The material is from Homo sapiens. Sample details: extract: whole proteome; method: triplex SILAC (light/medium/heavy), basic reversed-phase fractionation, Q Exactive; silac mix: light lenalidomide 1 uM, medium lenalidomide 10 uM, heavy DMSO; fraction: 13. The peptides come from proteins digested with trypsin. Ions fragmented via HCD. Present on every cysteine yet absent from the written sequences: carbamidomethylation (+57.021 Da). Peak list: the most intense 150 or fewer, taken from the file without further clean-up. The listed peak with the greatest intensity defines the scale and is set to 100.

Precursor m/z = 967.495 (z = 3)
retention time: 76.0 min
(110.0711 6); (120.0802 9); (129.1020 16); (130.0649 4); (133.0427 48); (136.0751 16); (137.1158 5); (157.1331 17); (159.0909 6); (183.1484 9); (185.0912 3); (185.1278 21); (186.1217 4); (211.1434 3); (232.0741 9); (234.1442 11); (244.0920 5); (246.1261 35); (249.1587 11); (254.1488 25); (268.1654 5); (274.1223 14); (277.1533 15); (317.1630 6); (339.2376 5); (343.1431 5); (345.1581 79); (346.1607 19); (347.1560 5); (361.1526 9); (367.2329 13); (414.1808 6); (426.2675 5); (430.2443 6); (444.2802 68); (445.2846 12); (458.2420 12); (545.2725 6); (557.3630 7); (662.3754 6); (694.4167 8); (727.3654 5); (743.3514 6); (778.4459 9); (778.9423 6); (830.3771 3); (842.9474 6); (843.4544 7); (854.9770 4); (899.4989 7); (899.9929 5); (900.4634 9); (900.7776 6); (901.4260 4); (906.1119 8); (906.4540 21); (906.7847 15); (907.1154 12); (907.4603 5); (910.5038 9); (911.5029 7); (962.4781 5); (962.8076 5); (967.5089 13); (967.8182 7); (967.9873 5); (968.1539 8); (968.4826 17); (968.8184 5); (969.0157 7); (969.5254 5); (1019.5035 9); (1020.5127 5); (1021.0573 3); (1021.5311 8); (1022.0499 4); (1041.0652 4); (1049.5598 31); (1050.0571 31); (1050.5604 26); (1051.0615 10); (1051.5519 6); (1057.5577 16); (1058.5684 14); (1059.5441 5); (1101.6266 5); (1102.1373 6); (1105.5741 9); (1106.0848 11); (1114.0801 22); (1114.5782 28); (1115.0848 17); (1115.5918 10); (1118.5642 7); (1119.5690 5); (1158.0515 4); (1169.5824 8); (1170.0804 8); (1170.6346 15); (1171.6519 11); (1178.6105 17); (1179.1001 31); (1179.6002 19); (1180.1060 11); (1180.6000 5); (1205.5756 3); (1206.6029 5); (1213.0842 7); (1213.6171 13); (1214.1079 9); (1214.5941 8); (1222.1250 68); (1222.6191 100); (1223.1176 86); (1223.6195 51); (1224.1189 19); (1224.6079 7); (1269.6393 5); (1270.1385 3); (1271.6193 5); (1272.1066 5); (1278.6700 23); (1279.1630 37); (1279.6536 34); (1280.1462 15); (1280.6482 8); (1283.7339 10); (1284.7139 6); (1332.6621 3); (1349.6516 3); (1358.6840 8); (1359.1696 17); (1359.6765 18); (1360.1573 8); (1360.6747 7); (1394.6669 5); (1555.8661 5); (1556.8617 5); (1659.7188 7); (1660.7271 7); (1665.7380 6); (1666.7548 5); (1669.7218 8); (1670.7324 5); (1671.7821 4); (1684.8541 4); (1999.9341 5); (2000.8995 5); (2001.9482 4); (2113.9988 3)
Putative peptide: LACLSEEGNEIESGKIIFSEHLPLSK
Confidence in the match: 99%
Mods: only the fixed ones
Molecular formula: C127H206N32O43S
Calculated monoisotopic mass: 2899.4637 Da
Intensity explained: 65%
Backbone bonds with an ion: 17 of 25
Protein: Exosome complex exonuclease RRP44 (DIS3, Q9Y2L1)
Residues: 211-236
Protein's organism: Homo sapiens
Matched peaks: 110.0711 is imm. H, 120.0802 is imm. F, 129.1020 is y1-18, 133.0427 is imm. C(cam), 157.1331 is a2, 183.1484 is int LP-28, 185.1278 is b2, 186.1217 is int GK, 211.1434 is int LP, 232.0741 is int AC, 234.1442 is y2, 244.0920 is int NE, 246.1261 is int CL-28, 274.1223 is int CL, 317.1630 is a3, 343.1431 is int CLS-18, 345.1581 is b3, 346.1607 is b3 M+1, 361.1526 is int CLS, 426.2675 is y4-18, 430.2443 is a4, 444.2802 is y4, 445.2846 is y4 M+1, 458.2420 is b4, 545.2725 is b5, 557.3630 is y5, 694.4167 is y6, 778.4459 is y14^2, 778.9423 is y14^2 M+1, 899.4989 is y16^2, 899.9929 is y16^2 M+1, 910.5038 is y8, 911.5029 is y8 M+1, 1021.0573 is y18^2, 1041.0652 is y19-17^2, 1049.5598 is y19^2, 1050.0571 is y19^2 M+1, 1050.5604 is y19^2 M+2, 1051.0615 is y19^2 M+3, 1057.5577 is y9, 1058.5684 is y9 M+1, 1105.5741 is y20-17^2, 1106.0848 is y20-17^2 M+1, 1114.0801 is y20^2, 1114.5782 is y20^2 M+1, 1115.0848 is y20^2 M+2, 1115.5918 is y20^2 M+3, 1169.5824 is y21-18^2, 1170.0804 is y21-18^2 M+1, 1170.6346 is y10, 1178.6105 is y21^2, 1213.6171 is y22-17^2, 1222.1250 is y22^2, 1222.6191 is y22^2 M+1, 1223.1176 is y22^2 M+2, 1223.6195 is y22^2 M+3, 1269.6393 is y23-18^2, 1270.1385 is y23-18^2 M+1, 1278.6700 is y23^2, 1279.1630 is y23^2 M+1, 1279.6536 is y23^2 M+2, 1280.1462 is y23^2 M+3, 1283.7339 is y11, 1349.6516 is y24-18^2, 1358.6840 is y24^2, 1555.8661 is y14, 1556.8617 is y14 M+1